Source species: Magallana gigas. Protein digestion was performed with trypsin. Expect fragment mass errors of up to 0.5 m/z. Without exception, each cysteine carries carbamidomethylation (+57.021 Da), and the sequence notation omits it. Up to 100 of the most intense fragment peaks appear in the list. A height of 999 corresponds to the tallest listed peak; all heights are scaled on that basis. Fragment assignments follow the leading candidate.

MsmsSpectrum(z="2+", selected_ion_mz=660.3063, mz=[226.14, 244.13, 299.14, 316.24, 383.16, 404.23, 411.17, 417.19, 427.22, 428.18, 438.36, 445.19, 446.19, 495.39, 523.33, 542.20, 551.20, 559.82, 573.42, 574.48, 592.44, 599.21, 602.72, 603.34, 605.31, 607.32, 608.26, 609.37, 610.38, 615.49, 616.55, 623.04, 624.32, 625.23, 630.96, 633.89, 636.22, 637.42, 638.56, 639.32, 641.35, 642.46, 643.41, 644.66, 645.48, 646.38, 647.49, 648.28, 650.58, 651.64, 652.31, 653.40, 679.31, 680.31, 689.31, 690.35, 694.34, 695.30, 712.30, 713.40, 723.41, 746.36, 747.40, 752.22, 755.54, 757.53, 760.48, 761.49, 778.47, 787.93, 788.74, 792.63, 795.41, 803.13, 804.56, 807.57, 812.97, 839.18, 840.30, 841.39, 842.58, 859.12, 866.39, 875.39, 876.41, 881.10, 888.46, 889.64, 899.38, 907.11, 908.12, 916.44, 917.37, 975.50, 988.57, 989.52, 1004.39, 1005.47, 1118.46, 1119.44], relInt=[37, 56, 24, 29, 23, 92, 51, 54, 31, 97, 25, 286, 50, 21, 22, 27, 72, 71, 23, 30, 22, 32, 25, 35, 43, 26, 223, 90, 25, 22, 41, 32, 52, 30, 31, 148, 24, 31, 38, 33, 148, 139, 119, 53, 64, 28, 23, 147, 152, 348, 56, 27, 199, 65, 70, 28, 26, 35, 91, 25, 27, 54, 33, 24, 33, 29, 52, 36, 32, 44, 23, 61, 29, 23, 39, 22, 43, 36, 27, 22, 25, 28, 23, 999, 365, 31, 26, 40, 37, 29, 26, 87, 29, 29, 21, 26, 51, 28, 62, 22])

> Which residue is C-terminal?
Histidine, written H.

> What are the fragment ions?
y3 at 404.23; y4 at 551.20; y5 at 608.26; y6 at 679.31; y7 at 778.47; y8 at 875.39; y9 at 1004.39; y10 at 1118.46; b4 at 445.19; b5 at 542.20; b6 at 641.35; b7 at 712.30; b9 at 916.44; b3-17 at 299.14; b4-18 at 427.22; b4-17 at 428.18; b6-17 at 624.32; b7-18 at 694.34; b7-17 at 695.30; b9-17 at 899.38; a4 at 417.19; precursor-18^2 at 651.64; b4 M+1 at 446.19; y5 M+1 at 609.37; y6 M+1 at 680.31; b7 M+1 at 713.40; y8 M+1 at 876.41; b9 M+1 at 917.37; y9 M+1 at 1005.47; y10 M+1 at 1119.44

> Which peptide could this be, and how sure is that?
SNNEPVAGFFTH, 99%